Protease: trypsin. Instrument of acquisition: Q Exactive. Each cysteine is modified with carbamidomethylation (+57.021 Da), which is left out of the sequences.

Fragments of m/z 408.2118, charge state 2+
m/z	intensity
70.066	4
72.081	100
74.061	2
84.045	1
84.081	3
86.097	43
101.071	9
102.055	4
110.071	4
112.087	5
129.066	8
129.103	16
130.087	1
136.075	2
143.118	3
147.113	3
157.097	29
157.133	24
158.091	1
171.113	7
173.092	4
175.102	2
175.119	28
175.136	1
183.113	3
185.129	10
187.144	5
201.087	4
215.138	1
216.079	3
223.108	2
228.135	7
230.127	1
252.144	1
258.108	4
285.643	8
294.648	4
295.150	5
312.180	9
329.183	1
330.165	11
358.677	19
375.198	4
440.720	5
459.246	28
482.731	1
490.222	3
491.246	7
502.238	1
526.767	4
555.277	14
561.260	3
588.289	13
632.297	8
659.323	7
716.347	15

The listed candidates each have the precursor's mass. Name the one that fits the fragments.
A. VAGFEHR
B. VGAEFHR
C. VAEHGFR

Option B.

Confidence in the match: very strong, 99%
Peak assignments:
immonium V	72.081
b2	157.097
y1	175.119
y3	459.246
y6^2	358.677
a2	129.103
y6	716.347
y4	588.289
y5^2	330.165
y2	312.180
GA-28 internal	101.071
GA internal	129.066
y4-18^2	285.643
b3	228.135
y5	659.323
y2-17	295.150
immonium R-17	112.087
GAE internal	258.108
immonium H	110.071
y4^2	294.648
AE-28 internal	173.092
AE internal	201.087
immonium E	102.055
immonium E-18	84.045
y1-17	158.091
Looks chimeric with: ALAADAER (2+), giving b2 185.129, y3 375.198, y4 490.222, y5 561.260, y6 632.297